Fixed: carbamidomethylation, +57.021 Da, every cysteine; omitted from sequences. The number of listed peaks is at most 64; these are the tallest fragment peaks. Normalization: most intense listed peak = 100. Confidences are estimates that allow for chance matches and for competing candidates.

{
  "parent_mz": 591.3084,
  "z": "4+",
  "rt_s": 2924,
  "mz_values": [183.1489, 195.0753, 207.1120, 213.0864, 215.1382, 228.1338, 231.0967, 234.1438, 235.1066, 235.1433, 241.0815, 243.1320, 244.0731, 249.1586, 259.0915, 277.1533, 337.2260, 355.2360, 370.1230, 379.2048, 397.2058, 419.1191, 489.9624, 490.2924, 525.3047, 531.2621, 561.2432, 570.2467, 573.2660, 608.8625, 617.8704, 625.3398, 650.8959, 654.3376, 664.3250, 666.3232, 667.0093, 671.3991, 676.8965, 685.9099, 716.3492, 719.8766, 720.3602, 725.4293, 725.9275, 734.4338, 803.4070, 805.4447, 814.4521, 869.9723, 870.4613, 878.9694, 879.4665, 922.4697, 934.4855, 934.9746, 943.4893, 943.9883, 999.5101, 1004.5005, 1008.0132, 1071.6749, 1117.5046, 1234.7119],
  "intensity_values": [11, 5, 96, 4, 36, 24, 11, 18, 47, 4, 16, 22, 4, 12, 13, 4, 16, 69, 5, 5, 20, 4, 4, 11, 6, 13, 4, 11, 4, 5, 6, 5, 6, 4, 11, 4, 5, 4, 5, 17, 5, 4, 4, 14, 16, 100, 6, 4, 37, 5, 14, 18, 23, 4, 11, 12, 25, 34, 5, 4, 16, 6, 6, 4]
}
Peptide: AYLEEECPATLRKYLKYSK
Match probability: 0.99
Other candidates: nothing close
PTMs: only the fixed ones | Molecular formula: C107H168N26O32S | Calculated mass: 2361.2039 Da | Mass error: +0.3 ppm | Share of listed intensity explained: 70% | From protein: Zinc-alpha-2-glycoprotein (AZGP1, P25311) | Location: 180-198 | Protein's organism: Homo sapiens | Observed mass: 2361.204 Da | Residues the ladder does not order: A1-Y2, A9-L15, S18-K19
Peaks accounted for:
734.4338,y12++
207.1120,a2
235.1066,b2
814.4521,y13++
215.1382,int TL
943.9883,y15++ iso1
943.4893,y15++
879.4665,y14++ iso1
243.1320,int LE
397.2058,y3
234.1438,y2
878.9694,y14++
685.9099,y11++
241.0815,int EE-H2O
725.9275,y12-NH3++
1008.0132,y16++
725.4293,y12-H2O++
870.4613,y14-NH3++
259.0915,int EE
249.1586,int YL-CO
934.9746,y15-NH3++
934.4855,y15-H2O++
231.0967,int EE-CO
525.3047,y4
869.9723,y14-H2O++
676.8965,y11-H2O++
489.9624,y12+++
419.1191,int EEC
805.4447,y13-H2O++
277.1533,int YL

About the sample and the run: Sample origin: Homo sapiens. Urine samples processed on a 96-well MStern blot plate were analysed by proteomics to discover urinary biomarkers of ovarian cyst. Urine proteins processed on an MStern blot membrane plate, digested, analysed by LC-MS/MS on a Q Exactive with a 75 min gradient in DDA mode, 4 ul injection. Recorded for this sample: material: urine; method: MStern blot, Q Exactive, 75 min gradient, DDA. Cleavage enzyme: trypsin. Fragmented by HCD.